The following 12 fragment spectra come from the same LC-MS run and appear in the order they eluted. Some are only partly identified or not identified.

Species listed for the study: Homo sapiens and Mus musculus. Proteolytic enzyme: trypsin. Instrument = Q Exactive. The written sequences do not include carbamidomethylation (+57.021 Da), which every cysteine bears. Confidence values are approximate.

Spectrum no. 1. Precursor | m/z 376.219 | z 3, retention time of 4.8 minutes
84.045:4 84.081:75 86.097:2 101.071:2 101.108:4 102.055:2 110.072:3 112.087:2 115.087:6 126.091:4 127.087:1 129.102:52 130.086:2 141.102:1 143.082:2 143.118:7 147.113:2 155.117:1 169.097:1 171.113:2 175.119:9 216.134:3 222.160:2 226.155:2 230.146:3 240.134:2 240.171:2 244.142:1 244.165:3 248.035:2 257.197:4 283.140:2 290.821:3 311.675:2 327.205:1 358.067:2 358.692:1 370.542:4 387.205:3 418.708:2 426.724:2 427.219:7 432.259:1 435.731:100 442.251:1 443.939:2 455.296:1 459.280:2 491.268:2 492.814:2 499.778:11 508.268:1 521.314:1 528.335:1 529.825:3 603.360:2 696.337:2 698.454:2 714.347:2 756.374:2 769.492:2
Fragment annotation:
imm(E-H2O): 84.045
imm(K-NH3): 84.081
imm(Q): 101.071
a1: 101.108
imm(E): 102.055
imm(R-NH3): 112.087
b2²⁺: 129.102
y1: 175.119
KP internal: 226.155
y4²⁺: 230.146
b2-NH3: 240.171
b2: 257.197
PGQ internal: 283.140
y8³⁺: 290.821
y6²⁺: 358.692
precursor-NH3³⁺: 370.542
y7²⁺: 387.205
y8-H2O²⁺: 426.724
y8-NH3²⁺: 427.219
y8²⁺: 435.731
y4-NH3: 442.251
y4: 459.280
y9-NH3²⁺: 491.268
y9²⁺: 499.778
y7-NH3: 756.374
Possible identities:
* KKPGQEGARR (prob. 0.99)

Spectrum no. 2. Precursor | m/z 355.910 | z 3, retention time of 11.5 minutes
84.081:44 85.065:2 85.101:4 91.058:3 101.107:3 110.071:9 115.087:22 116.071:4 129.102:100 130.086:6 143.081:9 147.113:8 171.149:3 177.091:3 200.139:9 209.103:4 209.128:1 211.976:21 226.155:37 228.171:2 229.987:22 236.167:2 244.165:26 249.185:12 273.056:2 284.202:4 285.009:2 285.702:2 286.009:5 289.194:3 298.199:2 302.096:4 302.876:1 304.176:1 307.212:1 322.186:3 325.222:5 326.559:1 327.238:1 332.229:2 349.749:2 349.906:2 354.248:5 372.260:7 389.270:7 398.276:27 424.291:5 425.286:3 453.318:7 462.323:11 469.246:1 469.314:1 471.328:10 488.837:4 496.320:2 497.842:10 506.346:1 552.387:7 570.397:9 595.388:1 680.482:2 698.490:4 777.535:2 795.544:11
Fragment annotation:
imm(K-NH3): 84.081
imm(K): 101.107
a2: 115.087
y1-H2O: 129.102
y1-NH3: 130.086
b2: 143.081
y1: 147.113
y2-H2O: 226.155
y4²⁺: 236.167
y2: 244.165
y5²⁺: 285.702
b6-H2O²⁺: 289.194
b6²⁺: 298.199
PKV internal: 325.222
KVV internal: 327.238
y9³⁺: 332.229
y6²⁺: 349.749
precursor-H2O³⁺: 349.906
y3-H2O: 354.248
y3: 372.260
y7²⁺: 398.276
PKVV internal: 424.291
AKPK internal: 425.286
y4-H2O: 453.318
y8²⁺: 462.323
y4: 471.328
b5: 496.320
y9²⁺: 497.842
PKVVK internal: 552.387
y5: 570.397
b6: 595.388
y6: 698.490
y7: 795.544
Possible identities:
* AAKPKVVKPK (prob. 0.99)

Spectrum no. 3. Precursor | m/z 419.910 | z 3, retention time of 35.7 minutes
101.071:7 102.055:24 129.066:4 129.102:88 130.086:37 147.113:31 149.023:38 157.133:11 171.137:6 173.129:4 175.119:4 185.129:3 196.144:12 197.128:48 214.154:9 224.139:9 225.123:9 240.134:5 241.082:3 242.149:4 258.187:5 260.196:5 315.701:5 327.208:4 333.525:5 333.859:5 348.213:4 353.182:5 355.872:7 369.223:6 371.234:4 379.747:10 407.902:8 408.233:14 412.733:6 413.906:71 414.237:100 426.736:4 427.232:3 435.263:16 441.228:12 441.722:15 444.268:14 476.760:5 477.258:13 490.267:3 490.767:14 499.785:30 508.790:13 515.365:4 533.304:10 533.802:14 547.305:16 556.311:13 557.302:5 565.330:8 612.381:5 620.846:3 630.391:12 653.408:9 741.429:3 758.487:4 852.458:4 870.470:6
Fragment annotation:
a1: 101.071
imm(E): 102.055
y1-H2O: 129.102
y1-NH3: 130.086
y1: 147.113
a2: 214.154
b2-H2O: 224.139
b2-NH3: 225.123
b2: 242.149
y4²⁺: 258.187
y2: 260.196
y5²⁺: 315.701
b3-H2O: 353.182
y6-NH3²⁺: 371.234
y6²⁺: 379.747
precursor-H2O³⁺: 413.906
precursor-NH3³⁺: 414.237
y7-H2O²⁺: 435.263
b7-H2O²⁺: 441.228
b7-NH3²⁺: 441.722
y7²⁺: 444.268
y8-H2O²⁺: 499.785
y8²⁺: 508.790
y4: 515.365
b9-H2O²⁺: 547.305
b9²⁺: 556.311
y9²⁺: 565.330
y5-H2O: 612.381
y5: 630.391
y6: 758.487
Possible identities:
* QLEEKDRVLK (prob. 0.99)

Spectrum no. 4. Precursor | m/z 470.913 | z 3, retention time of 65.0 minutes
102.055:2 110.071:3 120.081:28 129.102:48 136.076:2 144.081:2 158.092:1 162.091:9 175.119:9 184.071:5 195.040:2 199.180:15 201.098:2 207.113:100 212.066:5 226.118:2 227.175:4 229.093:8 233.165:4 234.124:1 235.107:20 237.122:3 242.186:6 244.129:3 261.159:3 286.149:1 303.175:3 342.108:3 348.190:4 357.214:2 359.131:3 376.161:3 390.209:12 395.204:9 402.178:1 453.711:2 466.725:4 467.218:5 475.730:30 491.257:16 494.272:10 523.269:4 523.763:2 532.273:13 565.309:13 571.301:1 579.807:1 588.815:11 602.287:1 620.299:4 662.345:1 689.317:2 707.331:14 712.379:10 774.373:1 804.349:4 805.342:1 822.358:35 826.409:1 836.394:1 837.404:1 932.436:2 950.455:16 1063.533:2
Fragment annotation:
imm(E): 102.055
imm(F): 120.081
y1-NH3: 158.092
y1: 175.119
LL-CO internal: 199.180
a2: 207.113
LL internal: 227.175
FL-CO internal: 233.165
b2: 235.107
LK internal: 242.186
KD internal: 244.129
FL internal: 261.159
y2-NH3: 286.149
y2: 303.175
b3: 348.190
LKD internal: 357.214
y3: 390.209
y8-H2O²⁺: 466.725
y8-NH3²⁺: 467.218
y8²⁺: 475.730
y4: 491.257
y9-H2O²⁺: 523.269
y9-NH3²⁺: 523.763
y9²⁺: 532.273
y10-H2O²⁺: 579.807
y10²⁺: 588.815
y5-H2O: 602.287
y5: 620.299
y11²⁺: 662.345
y6-H2O: 689.317
y6: 707.331
y7-H2O: 804.349
y7: 822.358
y8-H2O: 932.436
y8: 950.455
y9: 1063.533
Possible identities:
* SFLLKDSETSQR (prob. 0.99)
Probable co-eluting peptide: NNFAVGYR/2 at m/z 470.74, with b2 229.093, b3 376.161, y3 395.204, y4 494.272, y5 565.309, y6 712.379

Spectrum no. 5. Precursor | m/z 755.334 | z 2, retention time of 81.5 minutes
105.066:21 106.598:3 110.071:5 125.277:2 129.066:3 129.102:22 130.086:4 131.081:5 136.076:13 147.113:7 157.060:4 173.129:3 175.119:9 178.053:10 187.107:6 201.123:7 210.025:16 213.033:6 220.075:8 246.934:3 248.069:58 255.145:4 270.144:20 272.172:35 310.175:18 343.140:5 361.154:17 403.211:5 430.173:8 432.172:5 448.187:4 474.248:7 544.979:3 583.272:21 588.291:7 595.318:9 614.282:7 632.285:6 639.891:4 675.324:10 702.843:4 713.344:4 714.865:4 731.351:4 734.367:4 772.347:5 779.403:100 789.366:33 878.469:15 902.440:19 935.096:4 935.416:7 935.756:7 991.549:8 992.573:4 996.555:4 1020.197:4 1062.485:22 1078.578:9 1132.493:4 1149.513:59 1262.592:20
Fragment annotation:
IS-CO internal: 173.129
y1: 175.119
IS internal: 201.123
a2: 220.075
b2: 248.069
y2-NH3: 255.145
y2: 272.172
b3-H2O: 343.140
b3: 361.154
y3: 403.211
b4-H2O: 430.173
b4: 448.187
y4: 474.248
y5: 588.291
y6: 675.324
y7-NH3: 772.347
y7: 789.366
y8: 902.440
y9: 1062.485
y10-NH3: 1132.493
y10: 1149.513
y11: 1262.592
Possible identities:
* SCISCLNSNAMPR (prob. 0.99)

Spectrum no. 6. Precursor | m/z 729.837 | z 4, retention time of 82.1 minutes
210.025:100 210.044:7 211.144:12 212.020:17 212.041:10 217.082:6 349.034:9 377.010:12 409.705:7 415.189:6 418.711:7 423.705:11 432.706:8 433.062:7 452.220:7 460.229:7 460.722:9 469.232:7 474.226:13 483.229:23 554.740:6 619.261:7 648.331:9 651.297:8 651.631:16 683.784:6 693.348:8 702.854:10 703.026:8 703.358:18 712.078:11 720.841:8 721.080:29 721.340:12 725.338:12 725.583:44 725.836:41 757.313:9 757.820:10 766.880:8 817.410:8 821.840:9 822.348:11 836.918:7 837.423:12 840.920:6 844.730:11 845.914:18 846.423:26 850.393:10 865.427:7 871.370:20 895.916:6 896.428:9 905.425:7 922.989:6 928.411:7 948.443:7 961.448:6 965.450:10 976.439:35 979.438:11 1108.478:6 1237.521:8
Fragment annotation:
y2-H2O: 217.082
b8-H2O²⁺: 423.705
b8²⁺: 432.706
b9-H2O²⁺: 474.226
b9²⁺: 483.229
y9²⁺: 554.740
y10²⁺: 619.261
y5: 648.331
y16³⁺: 651.297
y16³⁺+i: 651.631
y11²⁺: 683.784
b13-H2O²⁺: 693.348
precursor-H2O⁴⁺: 725.338
precursor-NH3⁴⁺: 725.583
precursor-NH3⁴⁺+i: 725.836
y12²⁺: 757.313
y12²⁺+i: 757.820
b14-H2O²⁺: 766.880
y13²⁺: 821.840
y13²⁺+i: 822.348
y7: 850.393
y14²⁺: 871.370
b16-H2O²⁺: 895.916
b16-NH3²⁺: 896.428
b9-NH3: 948.443
b9: 965.450
y16²⁺: 976.439
y8: 979.438
y9: 1108.478
y10: 1237.521
Possible identities:
* EGAQANRHTPLVEFEEEESDKRESE (prob. 0.90)

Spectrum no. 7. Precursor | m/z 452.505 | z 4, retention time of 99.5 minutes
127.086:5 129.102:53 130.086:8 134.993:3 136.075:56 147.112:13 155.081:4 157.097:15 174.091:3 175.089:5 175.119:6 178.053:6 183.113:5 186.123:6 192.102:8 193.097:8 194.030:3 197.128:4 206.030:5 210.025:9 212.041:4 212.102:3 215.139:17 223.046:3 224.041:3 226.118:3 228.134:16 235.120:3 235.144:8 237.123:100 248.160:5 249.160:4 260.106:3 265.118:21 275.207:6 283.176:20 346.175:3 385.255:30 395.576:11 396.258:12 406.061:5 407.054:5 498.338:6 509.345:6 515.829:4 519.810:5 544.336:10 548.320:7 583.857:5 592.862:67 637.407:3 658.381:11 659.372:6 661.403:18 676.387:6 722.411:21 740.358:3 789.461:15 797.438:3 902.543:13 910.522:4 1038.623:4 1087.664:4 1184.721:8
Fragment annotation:
PG-CO internal: 127.086
y1-H2O: 129.102
y1-NH3: 130.086
imm(Y): 136.075
y1: 147.112
PG internal: 155.081
VG internal: 157.097
GK internal: 186.123
VGA internal: 228.134
a2: 237.123
GAM internal: 260.106
b2: 265.118
y2: 275.207
PGK internal: 283.176
b3-H2O: 346.175
y10³⁺: 395.576
PGKI internal: 396.258
PGKII internal: 509.345
y8²⁺: 515.829
y9²⁺: 544.336
y4: 548.320
y10²⁺: 592.862
y11²⁺: 658.381
y5: 676.387
y13²⁺: 722.411
y6: 789.461
y7: 902.543
y9: 1087.664
y10: 1184.721
Possible identities:
* TYVGAMPGKIIQCLKK (prob. 0.99)

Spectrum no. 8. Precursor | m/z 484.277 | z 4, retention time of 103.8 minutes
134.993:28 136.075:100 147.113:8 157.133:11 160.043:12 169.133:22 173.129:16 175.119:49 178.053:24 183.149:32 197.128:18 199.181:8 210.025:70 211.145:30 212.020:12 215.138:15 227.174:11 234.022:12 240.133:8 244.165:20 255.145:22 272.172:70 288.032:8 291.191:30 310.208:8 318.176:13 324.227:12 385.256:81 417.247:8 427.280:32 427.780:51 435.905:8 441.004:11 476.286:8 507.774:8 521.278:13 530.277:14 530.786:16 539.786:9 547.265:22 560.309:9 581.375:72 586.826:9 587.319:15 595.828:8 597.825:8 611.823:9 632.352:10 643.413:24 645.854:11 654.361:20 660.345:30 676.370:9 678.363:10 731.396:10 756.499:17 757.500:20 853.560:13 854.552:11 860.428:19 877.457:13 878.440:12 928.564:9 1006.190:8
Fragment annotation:
imm(Y): 136.075
PV-CO internal: 169.133
y1: 175.119
IP-CO internal: 183.149
PV internal: 197.128
IP internal: 211.145
a2: 215.138
y2-NH3: 255.145
y2: 272.172
y5²⁺: 291.191
y3: 385.256
KALY internal: 476.286
b11-H2O²⁺: 530.277
b6-H2O: 547.265
y5: 581.375
b12-H2O²⁺: 586.826
b12²⁺: 595.828
b7-H2O: 660.345
b7: 678.363
b9-H2O: 860.428
b9: 878.440
y8: 928.564
Possible identities:
* ELGHGALAEKALYPVIPR (prob. 0.90)

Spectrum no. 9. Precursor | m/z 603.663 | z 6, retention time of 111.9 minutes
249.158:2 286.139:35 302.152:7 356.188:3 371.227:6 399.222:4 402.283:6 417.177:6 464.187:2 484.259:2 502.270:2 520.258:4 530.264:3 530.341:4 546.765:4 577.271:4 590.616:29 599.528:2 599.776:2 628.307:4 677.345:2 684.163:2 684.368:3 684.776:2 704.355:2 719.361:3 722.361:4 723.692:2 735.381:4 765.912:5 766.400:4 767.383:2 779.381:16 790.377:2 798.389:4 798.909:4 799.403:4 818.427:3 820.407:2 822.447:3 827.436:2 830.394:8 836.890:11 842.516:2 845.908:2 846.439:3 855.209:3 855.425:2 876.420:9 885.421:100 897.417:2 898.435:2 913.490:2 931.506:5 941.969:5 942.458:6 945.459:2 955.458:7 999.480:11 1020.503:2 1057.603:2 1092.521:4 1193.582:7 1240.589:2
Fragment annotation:
y4: 530.341
b6: 684.368
y13²⁺: 765.912
y14²⁺: 822.447
y7: 842.516
y9: 1057.603
Possible identities:
* LAQLEEAKQASIQHIQNAIDTEKSQQALVQKR (prob. 0.60)
Probable co-eluting peptide: IMGLDLPDGGHLTHGYMSDVKR/4 at m/z 603.80, with b3 302.152, y3 402.283, b5 530.264, y6 735.381, b8 855.425, y7 898.435, y8 955.458, y9 1092.521

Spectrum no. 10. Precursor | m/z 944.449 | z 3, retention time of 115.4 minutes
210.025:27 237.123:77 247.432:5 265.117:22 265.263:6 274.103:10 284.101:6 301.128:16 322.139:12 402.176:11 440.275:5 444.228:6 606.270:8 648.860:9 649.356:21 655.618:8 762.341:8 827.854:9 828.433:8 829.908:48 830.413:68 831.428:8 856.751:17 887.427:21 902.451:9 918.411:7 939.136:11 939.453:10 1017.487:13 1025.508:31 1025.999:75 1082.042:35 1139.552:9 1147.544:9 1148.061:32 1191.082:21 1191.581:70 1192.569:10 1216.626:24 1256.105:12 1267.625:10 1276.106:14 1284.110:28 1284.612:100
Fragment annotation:
a2: 237.123
b2: 265.117
GES internal: 274.103
b3: 322.139
y15²⁺: 829.908
y15²⁺+i: 830.413
y16²⁺: 887.427
y9-NH3: 902.451
y18²⁺: 1025.508
y19²⁺: 1082.042
y20²⁺: 1147.544
y21²⁺: 1191.082
y23²⁺: 1284.110
Possible identities:
* TYGESMLYLDGQRHFNSMSGPATLR (prob. 0.90)

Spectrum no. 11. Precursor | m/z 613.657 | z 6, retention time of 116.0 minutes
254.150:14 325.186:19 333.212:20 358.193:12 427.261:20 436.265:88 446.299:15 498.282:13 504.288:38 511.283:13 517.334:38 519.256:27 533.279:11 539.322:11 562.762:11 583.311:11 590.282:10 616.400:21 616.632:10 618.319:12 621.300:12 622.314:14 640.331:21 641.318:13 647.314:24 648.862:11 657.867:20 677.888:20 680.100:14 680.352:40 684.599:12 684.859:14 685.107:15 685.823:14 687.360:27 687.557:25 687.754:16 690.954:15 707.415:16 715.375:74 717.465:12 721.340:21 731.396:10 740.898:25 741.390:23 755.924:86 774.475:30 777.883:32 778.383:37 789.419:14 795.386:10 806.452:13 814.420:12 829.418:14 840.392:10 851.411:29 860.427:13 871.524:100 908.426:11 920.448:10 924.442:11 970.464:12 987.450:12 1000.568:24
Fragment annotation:
PVG internal: 254.150
b3: 325.186
y3: 333.212
y9-H2O²⁺: 427.261
y9²⁺: 436.265
y4: 446.299
y15³⁺: 504.288
b10-H2O²⁺: 511.283
y5: 517.334
PGTVAL internal: 539.322
y6: 616.400
PVEGKE internal: 640.331
y13-H2O²⁺: 648.862
y13²⁺: 657.867
y15²⁺: 755.924
y8: 774.475
y16²⁺: 806.452
y9: 871.524
y10: 1000.568
Possible identities:
* LNPVGAKFDPYEHEALFHTPVEGKEPGTVALVSK (prob. 0.90)

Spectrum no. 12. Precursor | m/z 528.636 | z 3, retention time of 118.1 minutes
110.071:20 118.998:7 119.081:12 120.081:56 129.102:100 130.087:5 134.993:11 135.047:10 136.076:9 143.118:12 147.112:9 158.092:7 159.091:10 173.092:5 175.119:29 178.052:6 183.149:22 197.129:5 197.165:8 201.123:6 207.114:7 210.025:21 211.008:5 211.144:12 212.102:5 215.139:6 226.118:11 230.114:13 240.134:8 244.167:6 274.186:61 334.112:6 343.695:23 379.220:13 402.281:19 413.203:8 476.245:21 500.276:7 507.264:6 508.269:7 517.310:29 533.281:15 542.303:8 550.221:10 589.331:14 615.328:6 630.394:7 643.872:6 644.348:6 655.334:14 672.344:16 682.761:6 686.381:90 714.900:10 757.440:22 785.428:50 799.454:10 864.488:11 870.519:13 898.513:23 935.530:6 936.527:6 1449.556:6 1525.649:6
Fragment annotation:
imm(F): 120.081
a2: 129.102
y1-NH3: 158.092
y1: 175.119
LP-CO internal: 183.149
VP internal: 197.129
IS internal: 201.123
LP internal: 211.144
y4-NH3²⁺: 230.114
y2: 274.186
y6²⁺: 343.695
PISD internal: 413.203
y4: 476.245
b5-H2O: 507.264
y5: 589.331
a6: 644.348
b6: 672.344
y6: 686.381
b7: 785.428
a8: 870.519
b8: 898.513
Possible identities:
* GVPRDFILPISDVR (prob. 0.99)